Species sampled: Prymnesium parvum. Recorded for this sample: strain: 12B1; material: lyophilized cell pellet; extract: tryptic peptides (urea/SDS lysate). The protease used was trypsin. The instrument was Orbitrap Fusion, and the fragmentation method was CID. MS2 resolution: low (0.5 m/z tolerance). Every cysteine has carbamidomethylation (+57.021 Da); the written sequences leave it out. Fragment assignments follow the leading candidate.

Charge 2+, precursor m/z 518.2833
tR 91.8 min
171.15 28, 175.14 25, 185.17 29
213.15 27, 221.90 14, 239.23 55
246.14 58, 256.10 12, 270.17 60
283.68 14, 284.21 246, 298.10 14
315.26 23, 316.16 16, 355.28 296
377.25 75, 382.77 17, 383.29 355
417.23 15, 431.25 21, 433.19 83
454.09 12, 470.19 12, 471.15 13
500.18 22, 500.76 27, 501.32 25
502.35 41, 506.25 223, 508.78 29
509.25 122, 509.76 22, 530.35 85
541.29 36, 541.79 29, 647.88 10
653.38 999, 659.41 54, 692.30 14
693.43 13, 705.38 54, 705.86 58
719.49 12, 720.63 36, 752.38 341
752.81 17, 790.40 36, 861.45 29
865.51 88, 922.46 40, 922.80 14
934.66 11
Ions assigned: 175.14 = y1 +R, 246.14 = y2 +A, 377.25 = y3 +M, 506.25 = y4 +E, 653.38 = y5 +F, 752.38 = y6 +V, 865.51 = y7 +L, 433.19 = y7++, 922.46 = y8 +G, 171.15 = b2 +LG, 284.21 = b3 +L, 383.29 = b4 +V, 530.35 = b5 +F, 659.41 = b6 +E, 790.40 = b7 +M, 861.45 = b8 +A, 355.28 = a4, 502.35 = a5, 509.25 = prec-H2O++
Proposed peptide: LGLVFEMAR 0.99
PTMs: none | Precursor error: -6.0 ppm | Intensity explained: 80% | Bonds covered: 8 of 8 | Source protein: Uncharacterized protein (AB1Y20_004969, A0AB34J568) | Residues: 590-598 | Organism: Prymnesium parvum | Order not fixed by the main ion series: none